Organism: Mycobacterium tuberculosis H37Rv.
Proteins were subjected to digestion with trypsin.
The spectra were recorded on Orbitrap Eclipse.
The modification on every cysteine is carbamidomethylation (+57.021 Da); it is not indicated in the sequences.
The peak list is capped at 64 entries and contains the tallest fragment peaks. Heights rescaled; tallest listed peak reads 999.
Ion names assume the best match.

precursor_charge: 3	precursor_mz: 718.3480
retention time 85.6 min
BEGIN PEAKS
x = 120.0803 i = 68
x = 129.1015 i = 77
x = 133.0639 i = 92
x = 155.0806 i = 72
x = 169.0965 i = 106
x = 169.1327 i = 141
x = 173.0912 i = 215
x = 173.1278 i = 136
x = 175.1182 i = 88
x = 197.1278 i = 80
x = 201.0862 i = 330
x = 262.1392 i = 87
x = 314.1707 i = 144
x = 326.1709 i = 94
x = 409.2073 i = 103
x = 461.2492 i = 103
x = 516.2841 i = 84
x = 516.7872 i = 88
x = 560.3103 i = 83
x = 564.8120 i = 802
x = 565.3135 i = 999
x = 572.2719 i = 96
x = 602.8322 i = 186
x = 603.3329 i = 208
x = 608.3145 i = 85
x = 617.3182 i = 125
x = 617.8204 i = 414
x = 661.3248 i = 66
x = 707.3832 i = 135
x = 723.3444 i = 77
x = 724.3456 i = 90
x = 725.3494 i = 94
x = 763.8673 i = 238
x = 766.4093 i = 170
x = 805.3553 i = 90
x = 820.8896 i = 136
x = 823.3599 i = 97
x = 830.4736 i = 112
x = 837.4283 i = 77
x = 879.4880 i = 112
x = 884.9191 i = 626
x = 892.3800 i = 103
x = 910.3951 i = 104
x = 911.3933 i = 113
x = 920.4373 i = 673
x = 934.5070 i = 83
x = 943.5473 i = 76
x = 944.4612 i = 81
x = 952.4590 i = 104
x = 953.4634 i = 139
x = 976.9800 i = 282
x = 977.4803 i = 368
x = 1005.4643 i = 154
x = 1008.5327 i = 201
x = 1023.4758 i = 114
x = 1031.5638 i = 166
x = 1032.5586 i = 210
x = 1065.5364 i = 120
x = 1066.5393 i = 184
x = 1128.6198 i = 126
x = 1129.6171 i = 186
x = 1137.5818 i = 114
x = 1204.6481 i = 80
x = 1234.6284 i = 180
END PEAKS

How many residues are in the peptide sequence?
Peptide length = 19 residues.

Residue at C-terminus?
The residue is lysine (K).

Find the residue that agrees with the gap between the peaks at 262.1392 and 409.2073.
The two peaks differ by 147.0681; this matches phenylalanine (F), residue mass 147.0684.

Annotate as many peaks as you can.
120.08 is imm F, 129.10 is y1-H2O, 173.09 is a2, 201.09 is b2, 262.14 is y2, 314.17 is b3, 409.21 is y3, 572.27 is y4, 763.87 is y12^2, 820.89 is y13^2, 884.92 is y15^2, 920.44 is y16^2, 976.98 is y17^2, 977.48 is y17^2 iso1

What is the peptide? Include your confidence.
AELAGANPAEREPFQYFDK, confident
Likely interfering peptide: SIPHSGEDSIPPNLFVSAQR (3+), giving 175.12 is y1, 461.25 is y4, 707.38 is y6, 823.36 is b8, 910.40 is b9, 934.51 is y8, 1023.48 is b10, 1031.56 is y9, 1128.62 is y10